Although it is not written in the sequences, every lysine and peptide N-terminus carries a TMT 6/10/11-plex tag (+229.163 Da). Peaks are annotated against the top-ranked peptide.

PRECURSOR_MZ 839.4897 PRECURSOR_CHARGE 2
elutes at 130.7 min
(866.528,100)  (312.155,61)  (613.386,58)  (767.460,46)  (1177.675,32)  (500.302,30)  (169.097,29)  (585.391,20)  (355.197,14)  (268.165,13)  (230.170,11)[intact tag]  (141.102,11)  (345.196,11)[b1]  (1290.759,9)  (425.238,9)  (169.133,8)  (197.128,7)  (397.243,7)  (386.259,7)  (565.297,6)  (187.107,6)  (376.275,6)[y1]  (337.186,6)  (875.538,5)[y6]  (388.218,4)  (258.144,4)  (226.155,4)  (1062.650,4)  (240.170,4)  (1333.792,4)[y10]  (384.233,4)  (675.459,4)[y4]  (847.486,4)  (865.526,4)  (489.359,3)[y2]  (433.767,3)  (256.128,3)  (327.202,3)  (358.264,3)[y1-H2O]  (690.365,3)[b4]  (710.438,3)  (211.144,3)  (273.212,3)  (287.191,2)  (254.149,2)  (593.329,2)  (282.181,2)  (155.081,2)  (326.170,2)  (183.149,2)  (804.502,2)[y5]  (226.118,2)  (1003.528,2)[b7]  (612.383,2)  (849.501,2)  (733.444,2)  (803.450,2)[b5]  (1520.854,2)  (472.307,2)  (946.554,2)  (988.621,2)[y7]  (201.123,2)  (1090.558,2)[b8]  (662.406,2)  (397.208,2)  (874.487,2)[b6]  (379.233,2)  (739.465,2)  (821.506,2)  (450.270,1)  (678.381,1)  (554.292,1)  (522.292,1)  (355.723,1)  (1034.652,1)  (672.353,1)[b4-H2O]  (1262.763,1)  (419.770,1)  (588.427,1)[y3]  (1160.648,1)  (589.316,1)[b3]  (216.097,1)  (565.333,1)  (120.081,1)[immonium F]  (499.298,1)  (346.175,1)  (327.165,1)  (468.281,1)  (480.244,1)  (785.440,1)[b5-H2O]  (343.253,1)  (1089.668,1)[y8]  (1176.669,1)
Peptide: DPFTIAESVLK (confidence 90%)
Modifications: only the fixed ones; Monoisotopic mass: 1676.9755 Da; Intensity explained: 10%; Bonds covered: 9 of 10; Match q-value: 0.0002; Protein match: Guanine nucleotide-binding protein-like 3 homolog (Ns1, Q8MT06); Position in protein: 346-356; Precursor neutral mass: 1676.965 Da

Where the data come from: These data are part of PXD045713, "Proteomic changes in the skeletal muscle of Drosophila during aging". organism=Drosophila melanogaster. Recorded for this sample: run type: fraction series; strain: w1118; material: thorax (skeletal muscle), male; mixed conditions: age 1 week and 8 weeks; fraction: 1. Proteins were subjected to digestion with trypsin. Mass spectrometer Orbitrap Fusion, fragmentation HCD.